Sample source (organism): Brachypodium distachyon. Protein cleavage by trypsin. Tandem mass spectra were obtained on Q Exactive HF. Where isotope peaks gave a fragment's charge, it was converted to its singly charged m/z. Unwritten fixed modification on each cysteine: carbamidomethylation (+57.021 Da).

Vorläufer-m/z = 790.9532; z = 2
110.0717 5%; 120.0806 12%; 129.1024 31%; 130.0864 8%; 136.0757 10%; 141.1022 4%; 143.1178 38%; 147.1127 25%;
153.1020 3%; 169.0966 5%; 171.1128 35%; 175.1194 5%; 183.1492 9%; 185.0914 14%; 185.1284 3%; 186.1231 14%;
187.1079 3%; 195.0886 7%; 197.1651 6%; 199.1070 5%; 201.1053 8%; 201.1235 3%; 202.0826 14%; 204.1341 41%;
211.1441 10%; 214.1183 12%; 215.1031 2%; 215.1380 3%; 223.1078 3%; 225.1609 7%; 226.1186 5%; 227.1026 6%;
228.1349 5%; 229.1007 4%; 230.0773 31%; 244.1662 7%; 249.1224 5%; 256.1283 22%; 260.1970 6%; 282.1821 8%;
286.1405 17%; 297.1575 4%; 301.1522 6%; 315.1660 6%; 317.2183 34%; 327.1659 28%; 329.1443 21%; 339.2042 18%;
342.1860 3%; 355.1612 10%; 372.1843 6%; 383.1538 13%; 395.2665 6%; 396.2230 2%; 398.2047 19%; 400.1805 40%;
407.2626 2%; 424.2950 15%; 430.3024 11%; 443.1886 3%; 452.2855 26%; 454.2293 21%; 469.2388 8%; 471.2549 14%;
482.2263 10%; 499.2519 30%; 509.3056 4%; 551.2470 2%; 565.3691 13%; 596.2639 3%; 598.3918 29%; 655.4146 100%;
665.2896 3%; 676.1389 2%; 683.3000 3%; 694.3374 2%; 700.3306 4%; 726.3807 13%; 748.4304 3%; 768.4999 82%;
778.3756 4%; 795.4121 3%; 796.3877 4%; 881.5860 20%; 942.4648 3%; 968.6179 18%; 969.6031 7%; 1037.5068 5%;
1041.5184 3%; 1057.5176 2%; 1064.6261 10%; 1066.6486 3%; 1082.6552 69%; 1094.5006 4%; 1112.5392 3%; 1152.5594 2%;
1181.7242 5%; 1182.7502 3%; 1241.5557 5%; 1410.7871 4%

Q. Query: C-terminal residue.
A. Lysine, i.e. K.

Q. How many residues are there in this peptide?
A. Peptide length = 16 residues.

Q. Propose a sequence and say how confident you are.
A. {"AVDNVNSIIGPALIGK": "99%"}

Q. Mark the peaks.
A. 129.1024: y1-H2O, 130.0864: y1-NH3, 141.1022: internal PA-CO, 143.1178: a2, 147.1127: y1, 153.1020: b2-H2O, 169.0966: internal PA, 171.1128: b2, 185.1284: internal AL, 186.1231: y2-H2O, 187.1079: y2-NH3, 201.1235: internal SI, 202.0826: internal NS, 204.1341: y2, 214.1183: internal NV, 215.1031: internal VD, 226.1186: internal GPA, 230.0773: internal DN, 282.1821: internal PAL, 286.1405: b3, 297.1575: internal NSI-H2O, 301.1522: internal VNS, 315.1660: internal NSI, 317.2183: y3, 329.1443: internal VDN, 339.2042: internal IGPA, 383.1538: b4-NH3, 395.2665: internal PALI, 400.1805: b4, 430.3024: y4, 443.1886: internal DNVN, 452.2855: internal PALIG, 471.2549: a5, 482.2263: b5-NH3, 499.2519: b5, 596.2639: b6-NH3, 598.3918: y6, 655.4146: y7, 683.3000: b7-NH3, 700.3306: b7, 768.4999: y8, 796.3877: b8-NH3, 881.5860: y9, 968.6179: y10, 1082.6552: y11, 1181.7242: y12, 1410.7871: y14